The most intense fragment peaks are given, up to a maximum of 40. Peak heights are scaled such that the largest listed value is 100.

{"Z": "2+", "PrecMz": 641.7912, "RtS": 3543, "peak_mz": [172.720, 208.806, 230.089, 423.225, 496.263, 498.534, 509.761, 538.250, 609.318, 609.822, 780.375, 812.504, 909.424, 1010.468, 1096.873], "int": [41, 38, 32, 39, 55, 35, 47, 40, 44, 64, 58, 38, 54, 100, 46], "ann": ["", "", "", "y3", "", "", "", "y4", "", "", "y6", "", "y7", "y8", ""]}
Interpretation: SGQTEEIDFEK, probability 0.99
Mods: none
Calculated mass: 1281.5725 Da
Share of listed intensity explained: 40%
Bonds covered: 5 of 10
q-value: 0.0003
Species: Aquifex aeolicus
Measured neutral mass: 1281.568 Da
Residues the ladder does not order: S1-Q3, E6-I7, F9-K11

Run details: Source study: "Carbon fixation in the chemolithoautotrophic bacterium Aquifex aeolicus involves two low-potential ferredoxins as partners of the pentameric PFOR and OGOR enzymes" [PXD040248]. The sample material stems from Aquifex aeolicus. The sample: strain: VF5; material: cells; medium: SME mineral medium with H2/CO2 and thiosulfate; time: late exponential phase; extract: soluble fraction. Cleaved with trypsin. Fragmentation by HCD; spectra measured on Q Exactive.